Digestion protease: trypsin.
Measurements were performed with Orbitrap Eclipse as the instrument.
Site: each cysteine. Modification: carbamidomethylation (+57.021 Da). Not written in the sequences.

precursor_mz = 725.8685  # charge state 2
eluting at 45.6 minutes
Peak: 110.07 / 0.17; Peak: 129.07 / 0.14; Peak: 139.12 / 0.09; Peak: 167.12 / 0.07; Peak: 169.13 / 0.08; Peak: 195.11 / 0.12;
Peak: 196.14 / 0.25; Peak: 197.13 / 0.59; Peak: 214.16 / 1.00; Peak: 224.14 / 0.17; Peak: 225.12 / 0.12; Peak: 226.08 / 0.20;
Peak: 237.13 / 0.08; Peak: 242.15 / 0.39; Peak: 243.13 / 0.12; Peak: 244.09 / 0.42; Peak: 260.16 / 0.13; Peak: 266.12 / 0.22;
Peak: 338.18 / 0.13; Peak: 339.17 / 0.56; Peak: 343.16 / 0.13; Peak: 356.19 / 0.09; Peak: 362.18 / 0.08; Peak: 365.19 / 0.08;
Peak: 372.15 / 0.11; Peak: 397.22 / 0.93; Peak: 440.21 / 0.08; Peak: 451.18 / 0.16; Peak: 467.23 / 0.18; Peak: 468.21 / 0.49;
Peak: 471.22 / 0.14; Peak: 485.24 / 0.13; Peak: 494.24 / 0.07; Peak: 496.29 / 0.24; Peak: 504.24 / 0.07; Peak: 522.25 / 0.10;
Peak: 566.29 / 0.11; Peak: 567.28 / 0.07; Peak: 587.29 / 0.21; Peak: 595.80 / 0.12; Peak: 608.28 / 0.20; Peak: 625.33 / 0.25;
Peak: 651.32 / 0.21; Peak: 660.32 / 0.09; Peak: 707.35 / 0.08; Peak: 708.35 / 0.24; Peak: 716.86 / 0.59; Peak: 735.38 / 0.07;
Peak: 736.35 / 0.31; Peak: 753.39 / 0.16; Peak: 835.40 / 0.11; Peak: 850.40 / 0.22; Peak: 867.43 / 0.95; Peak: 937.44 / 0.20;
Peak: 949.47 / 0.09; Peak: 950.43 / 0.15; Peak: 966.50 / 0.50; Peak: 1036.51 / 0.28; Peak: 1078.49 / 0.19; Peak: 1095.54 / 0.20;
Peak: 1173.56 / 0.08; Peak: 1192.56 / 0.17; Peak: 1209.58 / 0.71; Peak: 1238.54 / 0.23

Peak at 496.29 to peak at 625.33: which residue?
Taking the difference yields 129.04, in agreement with glutamate (E), residue mass 129.04.

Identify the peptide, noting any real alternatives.
QINEVNQEVHQI 0.99

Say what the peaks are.
| m/z | ion |
|---|---|
| 260.16 | y2 |
| 397.22 | y3 |
| 496.29 | y4 |
| 625.33 | y5 |
| 753.39 | y6 |
| 867.43 | y7 |
| 966.50 | y8 |
| 1095.54 | y9 |
| 1209.58 | y10 |
| 242.15 | b2 |
| 356.19 | b3 |
| 485.24 | b4 |
| 660.32 | b11²⁺ |
| 243.13 | y2-NH3 |
| 735.38 | y6-H2O |
| 850.40 | y7-NH3 |
| 949.47 | y8-NH3 |
| 1192.56 | y10-NH3 |
| 224.14 | b2-H2O |
| 225.12 | b2-NH3 |
| 338.18 | b3-H2O |
| 339.17 | b3-NH3 |
| 467.23 | b4-H2O |
| 468.21 | b4-NH3 |
| 566.29 | b5-H2O |
| 567.28 | b5-NH3 |
| 937.44 | b8-H2O |
| 1036.51 | b9-H2O |
| 1173.56 | b10-H2O |
| 587.29 | b10-H2O²⁺ |
| 651.32 | b11-H2O²⁺ |
| 214.16 | a2 |
| 716.86 | precursor-H2O²⁺ |
| 226.08 | int. NE-H2O |
| 237.13 | int. VH |
| 244.09 | int. NE |
| 266.12 | int. HQ |
| 343.16 | int. NEV |
| 365.19 | int. VHQ |
| 372.15 | int. NQE |
| 471.22 | int. EVNQ |
| 494.24 | int. QEVH |
| 110.07 | H immonium |

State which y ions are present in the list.
y2, y3, y4, y5, y6, y7, y8, y9 and y10.

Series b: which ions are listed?
b2, b3, b4 and b11.

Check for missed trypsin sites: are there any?
The peptide contains none.

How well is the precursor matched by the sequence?
The m/z should be 725.8679 in theory, so the error is +0.9 ppm.